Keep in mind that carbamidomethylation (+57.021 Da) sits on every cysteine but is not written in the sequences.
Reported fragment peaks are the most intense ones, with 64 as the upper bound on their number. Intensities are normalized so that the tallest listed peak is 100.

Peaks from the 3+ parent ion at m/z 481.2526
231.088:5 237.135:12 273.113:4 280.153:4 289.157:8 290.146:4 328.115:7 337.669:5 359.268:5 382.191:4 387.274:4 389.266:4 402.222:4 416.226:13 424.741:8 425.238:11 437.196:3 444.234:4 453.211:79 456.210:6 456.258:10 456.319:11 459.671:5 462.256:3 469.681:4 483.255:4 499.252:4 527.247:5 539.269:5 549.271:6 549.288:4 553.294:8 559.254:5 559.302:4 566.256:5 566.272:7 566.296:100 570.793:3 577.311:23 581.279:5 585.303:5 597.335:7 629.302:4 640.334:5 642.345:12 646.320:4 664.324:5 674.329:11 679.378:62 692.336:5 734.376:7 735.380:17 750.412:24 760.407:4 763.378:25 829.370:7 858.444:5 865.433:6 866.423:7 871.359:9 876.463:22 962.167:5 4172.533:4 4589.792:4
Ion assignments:
290.15  y(2)
453.21  y(3)
566.30  y(4)
679.38  y(5)
750.41  y(6)
865.43  y(7)
539.27  y(9)^2
237.14  b(2)
577.31  b(5)
289.16  b(5)^2
692.34  b(6)
763.38  b(7)
382.19  b(7)^2
876.46  b(8)
549.27  y(4)-17
559.30  b(5)-18
280.15  b(5)-18^2
674.33  b(6)-18
337.67  b(6)-18^2
858.44  b(8)-18
735.38  a(7)
328.12  PDD internal
456.21  KPDD internal
What it could be: {"HVKPDDALIYDR": "high"}
Chemical formula: C64H100N18O20
Theoretical neutral mass: 1440.7361 Da
Matched intensity: 65%
Bonds covered: 8 of 11
Protein match: Uncharacterized protein (EDS130_LOCUS19732, A0A813RNP5)
Protein positions: 140-151
Neutral mass: 1440.736 Da
Residues whose order the peaks leave open: H1-V2, P4-D5, D11-R12

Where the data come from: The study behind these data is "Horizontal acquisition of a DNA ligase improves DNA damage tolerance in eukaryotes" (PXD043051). Species sampled: Adineta vaga. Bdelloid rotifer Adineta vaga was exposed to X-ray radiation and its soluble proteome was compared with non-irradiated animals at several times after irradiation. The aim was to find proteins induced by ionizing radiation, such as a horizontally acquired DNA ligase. Sample conditions: material: whole animal soluble protein extract. Proteolysis: trypsin. What were the spectra measured on? timsTOF Pro.